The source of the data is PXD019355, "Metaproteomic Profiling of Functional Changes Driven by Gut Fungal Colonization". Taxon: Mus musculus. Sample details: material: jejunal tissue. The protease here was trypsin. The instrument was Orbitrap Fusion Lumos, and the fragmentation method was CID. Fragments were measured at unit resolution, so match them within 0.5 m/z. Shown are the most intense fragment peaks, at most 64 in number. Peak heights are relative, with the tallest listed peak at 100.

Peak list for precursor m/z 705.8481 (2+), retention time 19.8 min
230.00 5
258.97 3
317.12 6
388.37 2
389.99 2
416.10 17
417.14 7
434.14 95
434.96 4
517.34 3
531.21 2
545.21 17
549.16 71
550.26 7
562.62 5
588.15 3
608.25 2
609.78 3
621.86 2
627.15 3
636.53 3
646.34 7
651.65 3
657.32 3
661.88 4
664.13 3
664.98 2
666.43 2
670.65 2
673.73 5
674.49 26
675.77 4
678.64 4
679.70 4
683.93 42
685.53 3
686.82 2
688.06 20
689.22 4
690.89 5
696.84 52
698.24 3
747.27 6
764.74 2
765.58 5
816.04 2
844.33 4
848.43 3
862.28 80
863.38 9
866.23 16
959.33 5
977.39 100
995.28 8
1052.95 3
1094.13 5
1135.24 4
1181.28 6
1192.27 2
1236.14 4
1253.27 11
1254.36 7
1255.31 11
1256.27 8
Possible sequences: {"(tmt)-SVETTDDGTTR": "99%"}
Mods: a TMT 6/10/11-plex tag on the N-terminus
Elemental formula: C53[13C]4H96N15[15N]O25
Matched intensity: 67%
Bond coverage: 7 of 10
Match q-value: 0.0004
Cleavage: one end was not made by the enzyme
Order not fixed by the main ion series: G8-R11
Peak identities:
230.00 5 <?>
258.97 3 <y2-NH3>
317.12 6 <b1>
388.37 2 <?>
389.99 2 <?>
416.10 17 <b2 or y4-H2O>
417.14 7 <?>
434.14 95 <y4>
434.96 4 <y4 isotope>
517.34 3 <a3>
531.21 2 <y5-H2O>
545.21 17 <b3>
549.16 71 <y5>
550.26 7 <y5 isotope>
562.62 5 <?>
588.15 3 <?>
608.25 2 <?>
609.78 3 <?>
621.86 2 <?>
627.15 3 <?>
636.53 3 <?>
646.34 7 <b4>
651.65 3 <?>
657.32 3 <?>
661.88 4 <?>
664.13 3 <y6>
664.98 2 <?>
666.43 2 <?>
670.65 2 <?>
673.73 5 <?>
674.49 26 <?>
675.77 4 <?>
678.64 4 <?>
679.70 4 <?>
683.93 42 <?>
685.53 3 <?>
686.82 2 <?>
688.06 20 <?>
689.22 4 <?>
690.89 5 <?>
696.84 52 <precursor-H2O++>
698.24 3 <?>
747.27 6 <?>
764.74 2 <?>
765.58 5 <?>
816.04 2 <?>
844.33 4 <b6-H2O>
848.43 3 <?>
862.28 80 <b6>
863.38 9 <b6 isotope>
866.23 16 <y8>
959.33 5 <b7-H2O>
977.39 100 <b7>
995.28 8 <y9>
1052.95 3 <?>
1094.13 5 <?>
1135.24 4 <?>
1181.28 6 <?>
1192.27 2 <?>
1236.14 4 <?>
1253.27 11 <?>
1254.36 7 <?>
1255.31 11 <?>
1256.27 8 <?>